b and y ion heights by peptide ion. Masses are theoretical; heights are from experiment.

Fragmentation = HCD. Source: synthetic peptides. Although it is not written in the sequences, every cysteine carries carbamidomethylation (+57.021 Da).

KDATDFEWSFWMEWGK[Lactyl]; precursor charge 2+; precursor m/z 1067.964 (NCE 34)
<pre>
244.129;74 [b2]
315.166;100 [b3]
722.318;75 [y5]
</pre>

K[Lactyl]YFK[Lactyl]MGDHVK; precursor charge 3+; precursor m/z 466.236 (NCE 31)
<pre>
147.113;100 [y1]
246.181;22 [y2]
278.148;6 [y5^2+]
343.668;5 [y6^2+]
356.189;10 [b4^2+]
364.187;86 [b2]
383.240;33 [y3]
443.726;31 [y7^2+]
498.267;12 [y4]
511.255;59 [b3]
517.260;5 [y8^2+]
555.289;88 [y5]
598.792;6 [y9^2+]
686.329;71 [y6]
711.371;21 [b4]
886.445;16 [y7]
899.433;3 [b6]
1033.514;8 [y8]
</pre>

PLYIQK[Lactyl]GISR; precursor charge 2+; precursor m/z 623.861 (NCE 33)
<pre>
175.119;10 [y1]
211.144;49 [b2]
262.151;6 [y2]
374.207;30 [b3]
375.235;2 [y3]
380.719;2 [y6^2+]
432.257;16 [y4]
437.261;2 [y7^2+]
487.292;4 [b4]
518.793;1 [y8^2+]
615.350;3 [b5]
632.373;21 [y5]
760.431;44 [y6]
815.466;1 [b6]
873.515;52 [y7]
1036.579;100 [y8]
1149.663;27 [y9]
</pre>

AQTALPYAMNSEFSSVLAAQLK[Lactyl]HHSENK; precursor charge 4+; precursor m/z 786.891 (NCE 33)
<pre>
147.113;33 [y1]
200.103;100 [b2]
261.156;39 [y2]
301.151;43 [b3]
372.188;72 [b4]
390.198;13 [y3]
477.230;40 [y4]
483.260;42 [y12^3+]
485.272;43 [b5]
516.283;8 [y13^3+]
614.289;53 [y5]
632.326;30 [y10^2+]
667.844;30 [y11^2+]
724.386;57 [y12^2+]
745.388;10 [b7]
751.348;75 [y6]
773.920;21 [y13^2+]
816.425;25 [b8]
817.436;55 [y14^2+]
860.952;70 [y15^2+]
887.431;22 [y23^3+]
934.487;81 [y16^2+]
951.464;34 [y7]
999.008;32 [y17^2+]
1042.524;40 [y18^2+]
1064.548;42 [y8]
1099.545;59 [y19^2+]
1165.066;28 [y20^2+]
1192.607;50 [y9]
1200.584;36 [y21^2+]
1263.644;56 [y10]
1282.116;14 [y22^2+]
1334.663;63 [b24^2+]
1334.681;63 [y11]
1447.765;38 [y12]
1546.834;10 [y13]
1633.866;11 [y14]
</pre>

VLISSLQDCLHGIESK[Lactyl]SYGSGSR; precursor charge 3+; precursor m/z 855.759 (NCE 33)
<pre>
136.073;19 [Imm-Y]
175.119;19 [y1]
213.160;100 [b2]
262.151;4 [y2]
319.172;7 [y3]
326.244;10 [b3]
406.204;6 [y4]
413.276;4 [b4]
463.226;14 [y5]
626.289;13 [y6]
713.321;22 [y7]
718.842;19 [y13^2+]
856.477;12 [b8]
913.437;24 [y8]
1000.469;27 [y9]
1129.512;33 [y10]
1242.596;12 [y11]
1299.618;66 [y12]
1436.676;33 [y13]
1549.760;6 [y14]
</pre>

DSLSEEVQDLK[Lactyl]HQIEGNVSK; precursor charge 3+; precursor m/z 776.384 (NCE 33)
<pre>
147.113;30 [y1]
203.066;41 [b2]
234.145;51 [y2]
316.150;20 [b3]
333.213;19 [y3]
403.182;17 [b4]
447.256;5 [y4]
504.278;35 [y5]
506.265;20 [y9^2+]
606.323;9 [y10^2+]
633.320;30 [y6]
662.865;11 [y11^2+]
720.378;13 [y12^2+]
746.404;21 [y7]
784.407;22 [y13^2+]
833.942;43 [y14^2+]
874.463;27 [y8]
898.463;39 [y15^2+]
962.984;28 [y16^2+]
1006.500;100 [y17^2+]
1011.522;58 [y9]
1063.042;8 [y18^2+]
1211.638;22 [y10]
1324.722;12 [y11]
1439.749;16 [y12]
1567.807;8 [y13]
</pre>

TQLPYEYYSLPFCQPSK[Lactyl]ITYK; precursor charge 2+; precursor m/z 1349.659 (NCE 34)
<pre>
147.113;27 [y1]
230.114;82 [b2]
343.198;19 [b3]
411.224;20 [y3]
524.308;19 [y4]
908.509;100 [y7]
1058.483;22 [b8]
</pre>

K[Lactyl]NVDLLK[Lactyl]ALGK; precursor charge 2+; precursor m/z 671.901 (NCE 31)
<pre>
147.113;80 [y1]
204.134;50 [y2]
315.166;100 [b2]
317.218;25 [y3]
388.255;48 [y4]
414.235;51 [b3]
465.287;1 [y8^2+]
529.262;17 [b4]
588.372;38 [y5]
642.346;9 [b5]
701.456;13 [y6]
814.540;11 [y7]
929.567;42 [y8]
955.546;4 [b7]
1026.583;2 [b8]
1028.635;41 [y9]
1142.678;24 [y10]
</pre>